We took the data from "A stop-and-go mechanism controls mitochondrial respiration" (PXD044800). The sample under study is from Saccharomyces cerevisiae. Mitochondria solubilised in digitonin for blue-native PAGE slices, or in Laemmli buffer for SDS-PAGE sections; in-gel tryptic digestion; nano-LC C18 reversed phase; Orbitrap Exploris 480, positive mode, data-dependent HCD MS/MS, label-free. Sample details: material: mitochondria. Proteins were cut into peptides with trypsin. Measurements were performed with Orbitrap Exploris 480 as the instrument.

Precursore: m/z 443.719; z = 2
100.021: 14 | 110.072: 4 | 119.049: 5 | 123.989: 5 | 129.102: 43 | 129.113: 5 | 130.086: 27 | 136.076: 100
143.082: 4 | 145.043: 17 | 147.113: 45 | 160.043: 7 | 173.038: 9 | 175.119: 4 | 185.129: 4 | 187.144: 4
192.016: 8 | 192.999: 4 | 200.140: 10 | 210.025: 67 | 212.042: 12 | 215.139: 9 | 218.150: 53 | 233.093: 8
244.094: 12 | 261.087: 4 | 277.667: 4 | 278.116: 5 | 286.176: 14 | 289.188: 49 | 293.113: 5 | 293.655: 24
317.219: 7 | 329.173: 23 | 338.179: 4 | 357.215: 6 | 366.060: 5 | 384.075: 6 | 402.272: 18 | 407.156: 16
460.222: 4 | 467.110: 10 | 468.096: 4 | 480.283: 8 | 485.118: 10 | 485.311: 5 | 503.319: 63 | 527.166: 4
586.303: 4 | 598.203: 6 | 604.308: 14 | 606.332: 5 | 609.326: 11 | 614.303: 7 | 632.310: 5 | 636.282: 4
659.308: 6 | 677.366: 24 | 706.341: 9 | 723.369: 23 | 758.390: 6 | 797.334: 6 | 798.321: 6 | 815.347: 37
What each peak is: 129.102 is y1-H2O, 130.086 is y1-NH3, 136.076 is Imm-Y, 147.113 is y1, 200.140 is y2-H2O, 218.150 is y2, 261.087 is b2-NH3, 278.116 is b2, 317.219 is y3, 407.156 is b3, 480.283 is y4, 609.326 is y5, 706.341 is y6-NH3, 723.369 is y6
Potential peptides:
  YNEYVAK [0.99]
PTMs: none
Theoretical neutral mass: 885.4232 Da
Share of listed intensity explained: 38%
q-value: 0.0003
Source protein: Fatty acid synthase subunit alpha (FAS2, P19097)
Position in protein: 1670-1676
Measured neutral mass: 885.423 Da
Order not fixed by the main ion series: none